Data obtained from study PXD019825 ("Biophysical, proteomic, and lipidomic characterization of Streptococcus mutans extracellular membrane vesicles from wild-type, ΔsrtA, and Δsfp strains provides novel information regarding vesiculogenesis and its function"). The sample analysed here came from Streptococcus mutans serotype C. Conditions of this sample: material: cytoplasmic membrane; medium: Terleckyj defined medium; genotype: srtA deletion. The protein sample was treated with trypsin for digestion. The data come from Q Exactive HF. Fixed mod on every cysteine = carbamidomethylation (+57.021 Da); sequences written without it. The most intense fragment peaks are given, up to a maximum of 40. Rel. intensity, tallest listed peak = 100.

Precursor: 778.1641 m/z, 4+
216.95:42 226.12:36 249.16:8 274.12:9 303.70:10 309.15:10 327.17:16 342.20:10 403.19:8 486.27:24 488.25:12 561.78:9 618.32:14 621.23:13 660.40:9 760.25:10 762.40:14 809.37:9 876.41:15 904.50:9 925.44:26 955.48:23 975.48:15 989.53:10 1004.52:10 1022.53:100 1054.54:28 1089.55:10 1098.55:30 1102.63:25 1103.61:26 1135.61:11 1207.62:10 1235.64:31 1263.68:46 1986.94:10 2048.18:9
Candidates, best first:
1) RFKDEEAVIFPQTTAIGALPYYITHTK (0.90)
Chemical formula: C145H221N35O41; Explained intensity: 49%; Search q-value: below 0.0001; Protein match: Methylenetetrahydrofolate--tRNA-(uracil-5-)-methyltransferase TrmFO (trmFO, P05428); Position in protein: 372-398; Organism: Streptococcus mutans
Ion assignments: y8 = 1022.53, y11 = 1263.68, b5 3+ = 226.12, b10 = 1235.64, y4 = 486.27, int. PQT = 327.17, b7 = 876.41, b8 = 975.48, b10 2+ = 618.32, b8 2+ = 488.25, y9 = 1135.61, int. PQT-H2O = 309.15, y8-H2O = 1004.52, b6 2+ = 403.19